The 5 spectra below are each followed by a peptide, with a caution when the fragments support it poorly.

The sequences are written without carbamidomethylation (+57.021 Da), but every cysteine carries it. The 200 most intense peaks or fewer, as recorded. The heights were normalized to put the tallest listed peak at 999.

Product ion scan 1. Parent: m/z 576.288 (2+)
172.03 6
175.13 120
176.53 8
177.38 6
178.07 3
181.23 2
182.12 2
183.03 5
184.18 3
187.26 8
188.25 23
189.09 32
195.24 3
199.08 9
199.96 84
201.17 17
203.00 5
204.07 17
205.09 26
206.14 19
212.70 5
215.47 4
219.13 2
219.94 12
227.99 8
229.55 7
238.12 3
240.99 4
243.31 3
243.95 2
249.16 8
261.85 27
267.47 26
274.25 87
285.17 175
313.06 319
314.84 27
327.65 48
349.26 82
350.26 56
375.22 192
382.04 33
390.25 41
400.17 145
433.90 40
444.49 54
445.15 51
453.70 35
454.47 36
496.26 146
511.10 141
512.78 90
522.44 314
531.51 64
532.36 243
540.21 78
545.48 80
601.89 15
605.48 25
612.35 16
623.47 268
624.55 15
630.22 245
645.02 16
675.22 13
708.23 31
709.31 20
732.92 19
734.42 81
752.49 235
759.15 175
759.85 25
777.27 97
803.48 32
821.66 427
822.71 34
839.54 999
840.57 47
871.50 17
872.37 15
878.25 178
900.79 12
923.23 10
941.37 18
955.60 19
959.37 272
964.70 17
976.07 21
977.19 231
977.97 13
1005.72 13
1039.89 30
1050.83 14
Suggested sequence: [Formyl]-GGGISETFTVR (probable, 90%)
Annotation: {"175.13": "y1", "199.96": "b3", "274.25": "y2", "285.17": "a4", "313.06": "b4", "375.22": "y3", "382.04": "b5-H2O", "400.17": "b5", "496.26": "y9-H2O^2+", "511.10": "b6-H2O", "522.44": "y4", "605.48": "y5-H2O", "623.47": "y5", "624.55": "y5 isotope", "630.22": "b7", "734.42": "y6-H2O", "752.49": "y6", "759.15": "b8-H2O", "777.27": "b8", "839.54": "y7", "840.57": "y7 isotope", "878.25": "b9", "959.37": "b10-H2O", "977.19": "b10"}

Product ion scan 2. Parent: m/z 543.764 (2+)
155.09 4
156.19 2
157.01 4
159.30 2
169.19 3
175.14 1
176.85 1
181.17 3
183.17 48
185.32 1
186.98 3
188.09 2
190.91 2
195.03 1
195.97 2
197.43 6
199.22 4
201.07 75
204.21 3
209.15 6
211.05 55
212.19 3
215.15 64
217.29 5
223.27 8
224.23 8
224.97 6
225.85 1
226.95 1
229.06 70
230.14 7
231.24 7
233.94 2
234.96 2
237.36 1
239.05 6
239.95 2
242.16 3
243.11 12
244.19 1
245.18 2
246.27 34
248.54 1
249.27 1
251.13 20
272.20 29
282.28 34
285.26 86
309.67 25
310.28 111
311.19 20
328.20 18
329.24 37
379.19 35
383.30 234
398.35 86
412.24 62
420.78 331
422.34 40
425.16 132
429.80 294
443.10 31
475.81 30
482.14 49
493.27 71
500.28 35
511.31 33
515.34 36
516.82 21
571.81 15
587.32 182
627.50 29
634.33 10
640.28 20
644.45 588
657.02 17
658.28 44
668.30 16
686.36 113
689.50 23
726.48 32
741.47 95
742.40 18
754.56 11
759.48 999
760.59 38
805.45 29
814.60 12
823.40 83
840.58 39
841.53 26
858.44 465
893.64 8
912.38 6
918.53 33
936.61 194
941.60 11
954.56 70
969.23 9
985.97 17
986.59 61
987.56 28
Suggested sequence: EVVDGGFHIN (secure, 99%)
Annotation: {"201.07": "a2", "211.05": "b2-H2O", "246.27": "y2", "310.28": "b3-H2O", "383.30": "y3", "425.16": "b4-H2O", "429.80": "y8^2+", "443.10": "b4", "500.28": "b5", "587.32": "y5", "627.50": "y6-NH3", "644.45": "y6", "686.36": "b7-H2O", "741.47": "y7-H2O", "742.40": "y7-H2O isotope", "759.48": "y7", "760.59": "y7 isotope", "823.40": "b8-H2O", "840.58": "y8-H2O", "858.44": "y8", "936.61": "b9-H2O", "954.56": "b9"}

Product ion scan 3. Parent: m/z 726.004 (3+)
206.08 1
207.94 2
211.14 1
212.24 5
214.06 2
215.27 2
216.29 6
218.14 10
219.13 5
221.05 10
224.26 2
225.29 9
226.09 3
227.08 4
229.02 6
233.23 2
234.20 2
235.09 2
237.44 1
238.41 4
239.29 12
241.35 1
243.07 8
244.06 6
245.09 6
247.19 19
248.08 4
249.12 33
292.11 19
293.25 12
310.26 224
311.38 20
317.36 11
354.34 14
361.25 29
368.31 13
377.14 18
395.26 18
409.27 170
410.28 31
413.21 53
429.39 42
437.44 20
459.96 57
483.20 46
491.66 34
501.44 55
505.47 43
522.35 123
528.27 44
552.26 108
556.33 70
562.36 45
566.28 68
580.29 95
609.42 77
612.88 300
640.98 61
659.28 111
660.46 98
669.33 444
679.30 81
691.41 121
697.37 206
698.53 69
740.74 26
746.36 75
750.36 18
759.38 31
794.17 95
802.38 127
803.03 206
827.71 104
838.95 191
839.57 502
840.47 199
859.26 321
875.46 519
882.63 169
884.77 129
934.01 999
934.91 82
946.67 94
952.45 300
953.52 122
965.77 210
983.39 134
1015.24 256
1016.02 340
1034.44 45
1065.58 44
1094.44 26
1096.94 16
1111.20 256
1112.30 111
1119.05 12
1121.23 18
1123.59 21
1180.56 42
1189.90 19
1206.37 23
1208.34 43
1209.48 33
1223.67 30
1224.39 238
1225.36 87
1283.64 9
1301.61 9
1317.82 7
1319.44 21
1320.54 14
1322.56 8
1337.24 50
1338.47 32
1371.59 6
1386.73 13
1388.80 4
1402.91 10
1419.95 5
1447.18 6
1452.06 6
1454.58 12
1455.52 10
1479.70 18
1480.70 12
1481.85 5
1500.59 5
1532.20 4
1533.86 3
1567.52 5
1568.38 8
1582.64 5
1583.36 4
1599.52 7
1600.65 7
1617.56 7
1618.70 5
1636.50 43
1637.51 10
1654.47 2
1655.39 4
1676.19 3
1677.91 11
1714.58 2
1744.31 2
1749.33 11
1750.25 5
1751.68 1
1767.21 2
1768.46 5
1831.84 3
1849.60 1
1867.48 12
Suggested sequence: [Acetyl]-ELQDMSSYDLLDDSIVYK (favoured, 80%) / anything else (outside chance, 20%)
Annotation: {"310.26": "y2", "409.27": "y3", "410.28": "y3 isotope", "413.21": "b3", "522.35": "y4", "528.27": "b4", "556.33": "b9^2+", "609.42": "y5", "612.88": "b10^2+", "659.28": "b5", "669.33": "b11^2+", "746.36": "b6", "759.38": "y13^2+", "827.71": "b14^2+", "839.57": "y7", "840.47": "y7 isotope", "875.46": "b15-H2O^2+", "882.63": "y15^2+", "884.77": "b15^2+", "934.01": "b16^2+", "946.67": "y16^2+", "952.45": "y8", "953.52": "y8 isotope", "1015.24": "b17^2+", "1065.58": "y9", "1094.44": "b9-NH3", "1111.20": "b9", "1112.30": "b9 isotope", "1180.56": "y10", "1224.39": "b10", "1225.36": "b10 isotope"}

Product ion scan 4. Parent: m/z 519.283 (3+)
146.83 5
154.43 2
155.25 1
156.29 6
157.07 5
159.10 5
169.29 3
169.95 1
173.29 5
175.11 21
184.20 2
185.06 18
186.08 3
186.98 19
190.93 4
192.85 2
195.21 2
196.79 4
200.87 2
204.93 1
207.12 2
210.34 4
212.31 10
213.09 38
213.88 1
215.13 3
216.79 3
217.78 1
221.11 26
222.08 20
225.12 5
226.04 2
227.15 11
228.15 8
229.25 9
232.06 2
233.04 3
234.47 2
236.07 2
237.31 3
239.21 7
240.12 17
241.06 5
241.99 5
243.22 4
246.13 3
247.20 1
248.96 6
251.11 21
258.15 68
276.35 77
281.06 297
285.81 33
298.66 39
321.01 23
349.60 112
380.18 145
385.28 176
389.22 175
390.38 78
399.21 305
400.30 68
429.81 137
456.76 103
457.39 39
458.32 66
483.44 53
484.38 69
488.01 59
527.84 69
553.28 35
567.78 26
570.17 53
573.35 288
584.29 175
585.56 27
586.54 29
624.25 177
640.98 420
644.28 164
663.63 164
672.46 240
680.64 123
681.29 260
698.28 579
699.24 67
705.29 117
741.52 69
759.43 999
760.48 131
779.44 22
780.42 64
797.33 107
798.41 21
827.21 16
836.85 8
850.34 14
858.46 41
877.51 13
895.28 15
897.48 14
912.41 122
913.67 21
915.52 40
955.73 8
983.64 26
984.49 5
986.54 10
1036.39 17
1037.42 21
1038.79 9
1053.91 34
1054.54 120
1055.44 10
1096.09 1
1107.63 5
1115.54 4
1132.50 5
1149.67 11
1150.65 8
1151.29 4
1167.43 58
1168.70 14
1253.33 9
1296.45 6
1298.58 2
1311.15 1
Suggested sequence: IVGNEGAGVDAALLEK (secure, 99%)
Annotation: {"213.09": "b2", "258.15": "y2-H2O", "349.60": "b8^2+", "380.18": "y7^2+", "389.22": "y3", "399.21": "b9^2+", "429.81": "y8^2+", "456.76": "b10^2+", "458.32": "y9^2+", "484.38": "y4-H2O", "527.84": "b12^2+", "553.28": "b6-NH3", "570.17": "b6", "573.35": "y5", "584.29": "b13^2+", "624.25": "b7-NH3", "640.98": "b14^2+", "644.28": "y6 or y13^2+", "672.46": "y14^2+", "681.29": "b8-NH3", "698.28": "b8", "699.24": "b8 isotope", "705.29": "b15^2+", "759.43": "y7", "760.48": "y7 isotope", "779.44": "b9-H2O", "780.42": "b9-NH3", "797.33": "b9", "798.41": "b9 isotope", "858.46": "y8", "912.41": "b10", "915.52": "y9", "1037.42": "b12-NH3", "1054.54": "b12", "1055.44": "b12 isotope", "1167.43": "b13"}

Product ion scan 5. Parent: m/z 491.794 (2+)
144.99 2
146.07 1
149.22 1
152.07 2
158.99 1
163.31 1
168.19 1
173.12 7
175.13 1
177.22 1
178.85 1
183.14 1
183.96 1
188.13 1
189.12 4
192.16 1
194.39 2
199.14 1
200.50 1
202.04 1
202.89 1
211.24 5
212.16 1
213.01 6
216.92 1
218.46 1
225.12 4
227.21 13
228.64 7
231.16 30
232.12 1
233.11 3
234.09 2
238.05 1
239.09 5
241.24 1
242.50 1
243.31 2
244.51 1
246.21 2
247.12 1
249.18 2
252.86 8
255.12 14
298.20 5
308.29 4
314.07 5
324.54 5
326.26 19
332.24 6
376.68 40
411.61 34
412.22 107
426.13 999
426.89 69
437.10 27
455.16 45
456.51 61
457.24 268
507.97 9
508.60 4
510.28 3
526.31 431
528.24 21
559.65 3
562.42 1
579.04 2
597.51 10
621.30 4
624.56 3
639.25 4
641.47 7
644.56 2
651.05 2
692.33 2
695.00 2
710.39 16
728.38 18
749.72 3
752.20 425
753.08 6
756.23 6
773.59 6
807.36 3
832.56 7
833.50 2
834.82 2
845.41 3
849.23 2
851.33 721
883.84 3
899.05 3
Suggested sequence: [Acetyl]-IVSLAPEVI (probable, 85%) / anything else (outside chance, 15%)
Annotation: {"231.16": "y2", "437.10": "b4-H2O", "455.16": "b4", "457.24": "y4", "526.31": "b5", "528.24": "y5", "752.20": "b7", "753.08": "b7 isotope", "851.33": "b8"}

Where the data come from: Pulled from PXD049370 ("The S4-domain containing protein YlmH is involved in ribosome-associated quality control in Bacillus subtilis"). The sample material stems from Bacillus subtilis subsp. subtilis str. 168. The protein sample was treated with trypsin for digestion. Source instrument: Q Exactive Plus. Fragment masses are of low resolution, good to about 0.5 m/z.